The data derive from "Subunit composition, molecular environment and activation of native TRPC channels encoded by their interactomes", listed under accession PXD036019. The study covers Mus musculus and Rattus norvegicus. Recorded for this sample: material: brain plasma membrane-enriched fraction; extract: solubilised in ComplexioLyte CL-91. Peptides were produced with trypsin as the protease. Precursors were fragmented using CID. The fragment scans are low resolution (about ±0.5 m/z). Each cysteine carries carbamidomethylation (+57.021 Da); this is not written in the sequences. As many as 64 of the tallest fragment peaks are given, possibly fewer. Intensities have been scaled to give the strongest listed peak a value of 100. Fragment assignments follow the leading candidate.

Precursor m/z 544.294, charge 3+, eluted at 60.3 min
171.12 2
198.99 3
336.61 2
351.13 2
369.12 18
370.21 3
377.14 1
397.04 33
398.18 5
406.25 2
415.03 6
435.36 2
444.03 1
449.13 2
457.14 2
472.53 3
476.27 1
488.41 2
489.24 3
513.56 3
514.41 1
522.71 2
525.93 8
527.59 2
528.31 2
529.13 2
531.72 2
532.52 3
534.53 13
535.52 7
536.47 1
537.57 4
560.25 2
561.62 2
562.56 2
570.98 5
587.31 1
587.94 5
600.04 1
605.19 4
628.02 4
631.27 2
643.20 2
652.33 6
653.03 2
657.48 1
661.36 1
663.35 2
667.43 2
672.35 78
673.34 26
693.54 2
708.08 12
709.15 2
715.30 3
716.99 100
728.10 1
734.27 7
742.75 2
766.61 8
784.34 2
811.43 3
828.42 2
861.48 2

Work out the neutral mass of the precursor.
A neutral mass of 1629.860 Da follows from (m/z − 1.00728) × 3.

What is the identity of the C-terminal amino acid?
Lysine, written K.

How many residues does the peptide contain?
Peptide length = 14 residues.

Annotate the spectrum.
[(605.19, "y5"), (734.27, "y6"), (587.94, "y10^2"), (652.33, "y11^2"), (716.99, "y12^2"), (766.61, "y13^2"), (198.99, "b2"), (449.13, "b8^2"), (693.54, "b12^2"), (708.08, "y12-H2O^2 or y12-NH3^2")]

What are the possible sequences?
VVEEAQKLEEVMVK (confidence 0.99)

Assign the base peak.
The annotation at m/z 716.99 is y12^2, which stands for the last 12 residues (EEAQKLEEVMVK), charge 2+.